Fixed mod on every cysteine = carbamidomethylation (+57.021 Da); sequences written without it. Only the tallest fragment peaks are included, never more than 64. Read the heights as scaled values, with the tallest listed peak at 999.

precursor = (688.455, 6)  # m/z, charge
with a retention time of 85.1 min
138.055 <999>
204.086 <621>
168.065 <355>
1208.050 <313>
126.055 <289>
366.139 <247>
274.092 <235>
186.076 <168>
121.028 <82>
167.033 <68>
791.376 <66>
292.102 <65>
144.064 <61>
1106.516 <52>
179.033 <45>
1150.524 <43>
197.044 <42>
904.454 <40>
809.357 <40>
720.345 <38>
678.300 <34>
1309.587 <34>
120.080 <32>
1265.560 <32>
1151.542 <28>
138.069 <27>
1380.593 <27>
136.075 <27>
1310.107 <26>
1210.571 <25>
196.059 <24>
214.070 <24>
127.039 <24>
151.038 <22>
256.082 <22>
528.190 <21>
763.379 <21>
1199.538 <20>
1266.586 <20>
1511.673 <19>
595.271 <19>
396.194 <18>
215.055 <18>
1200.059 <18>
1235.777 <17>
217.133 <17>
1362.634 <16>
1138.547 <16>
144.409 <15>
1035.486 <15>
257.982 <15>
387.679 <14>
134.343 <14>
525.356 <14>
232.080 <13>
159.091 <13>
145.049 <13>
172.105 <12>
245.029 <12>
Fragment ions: 720.35 b(7) | 791.38 b(8) | 396.19 b(8) 2+ | 904.45 b(9) | 1035.49 b(10) | 1150.52 b(11) | 387.68 b(8)-NH3 2+ | 595.27 b(12)-H2O 2+ | 763.38 a(8) | 138.06 HexNAc fragment | 144.06 HexNAc fragment | 168.07 HexNAc-2H2O | 186.08 HexNAc-H2O | 204.09 HexNAc | 274.09 NeuAc-H2O | 292.10 NeuAc | 366.14 HexHexNAc | 528.19 Hex2HexNAc | 1106.52 Y0 2+ | 1208.05 Y1 2+ | 1309.59 Y2 2+ | 136.08 imm(Y)
First choice: YRGTAGNALMDGASQLMGEN[+1913.6770]R
Estimated confidence: 90%
Mods: an N-glycan of composition HexNAc4Hex5NeuAc1 on N20
Elemental formula: C162H265N35O85S2
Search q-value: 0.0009
Species: Homo sapiens
Observed mass: 4124.686 Da

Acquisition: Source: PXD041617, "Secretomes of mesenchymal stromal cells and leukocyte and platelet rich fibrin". Organism(s): Homo sapiens. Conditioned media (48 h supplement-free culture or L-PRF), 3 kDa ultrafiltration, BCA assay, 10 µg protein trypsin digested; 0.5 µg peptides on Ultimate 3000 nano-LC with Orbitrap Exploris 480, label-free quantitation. Experimental condition: material: L-PRF conditioned medium; extract: conditioned medium, 3 kDa ultrafiltration. Proteins were proteolysed with trypsin. These are HCD spectra.